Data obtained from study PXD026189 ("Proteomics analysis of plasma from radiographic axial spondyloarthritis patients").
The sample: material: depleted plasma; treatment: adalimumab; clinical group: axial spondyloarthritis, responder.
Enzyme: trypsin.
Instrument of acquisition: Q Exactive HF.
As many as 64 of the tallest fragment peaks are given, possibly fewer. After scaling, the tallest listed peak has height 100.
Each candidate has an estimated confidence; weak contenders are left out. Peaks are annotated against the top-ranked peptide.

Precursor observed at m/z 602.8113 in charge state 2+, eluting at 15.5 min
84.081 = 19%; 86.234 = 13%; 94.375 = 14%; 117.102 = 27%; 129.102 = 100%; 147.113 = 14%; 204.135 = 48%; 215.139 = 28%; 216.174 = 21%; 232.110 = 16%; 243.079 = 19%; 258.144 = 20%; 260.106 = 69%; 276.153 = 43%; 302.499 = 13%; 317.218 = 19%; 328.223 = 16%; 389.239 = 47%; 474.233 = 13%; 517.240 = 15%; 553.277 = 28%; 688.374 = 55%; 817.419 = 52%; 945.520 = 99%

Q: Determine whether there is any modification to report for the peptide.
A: Yes, list carbamidomethylation on C2.

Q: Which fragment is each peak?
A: 147.11 y1, 204.14 y2, 317.22 y3, 688.37 y6, 817.42 y7, 945.52 y8, 553.28 y9^2+, 260.11 b2, 517.24 b4, 129.10 y1-H2O, 232.11 a2, 258.14 int(KE), 84.08 imm. K-NH3

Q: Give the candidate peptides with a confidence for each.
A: VC[+57.0215]KEFSHLGK
How sure: 0.99

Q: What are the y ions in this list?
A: y1, y2, y3, y6, y7, y8 and y9.